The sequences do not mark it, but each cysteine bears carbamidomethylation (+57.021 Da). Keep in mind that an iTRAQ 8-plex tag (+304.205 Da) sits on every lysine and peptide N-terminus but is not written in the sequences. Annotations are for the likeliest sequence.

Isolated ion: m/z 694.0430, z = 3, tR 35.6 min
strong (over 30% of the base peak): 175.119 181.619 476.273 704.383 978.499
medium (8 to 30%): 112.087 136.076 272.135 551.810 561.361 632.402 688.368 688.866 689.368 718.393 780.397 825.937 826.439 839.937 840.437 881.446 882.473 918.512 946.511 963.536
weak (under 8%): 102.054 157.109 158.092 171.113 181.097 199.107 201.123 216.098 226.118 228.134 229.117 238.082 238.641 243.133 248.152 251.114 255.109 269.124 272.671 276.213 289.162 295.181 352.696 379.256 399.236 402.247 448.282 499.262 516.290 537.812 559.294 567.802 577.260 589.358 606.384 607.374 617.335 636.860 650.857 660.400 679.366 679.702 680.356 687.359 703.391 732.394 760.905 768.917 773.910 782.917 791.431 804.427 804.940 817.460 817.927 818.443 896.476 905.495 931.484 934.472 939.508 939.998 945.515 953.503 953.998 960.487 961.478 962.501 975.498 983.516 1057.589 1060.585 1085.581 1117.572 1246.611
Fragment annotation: nothing assigned
Interpretation: none found
Observed mass: 2079.107 Da

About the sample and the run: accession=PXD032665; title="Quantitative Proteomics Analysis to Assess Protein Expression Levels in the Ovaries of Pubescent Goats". Sample source (organism): Capra hircus. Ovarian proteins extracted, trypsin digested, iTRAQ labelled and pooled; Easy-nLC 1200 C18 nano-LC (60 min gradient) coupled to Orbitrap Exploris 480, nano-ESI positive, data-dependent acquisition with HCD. Experimental condition: strain: Anhui white goat; material: ovary; itraq mix: prepubertal and pubertal ovaries. The peptides result from digestion with trypsin.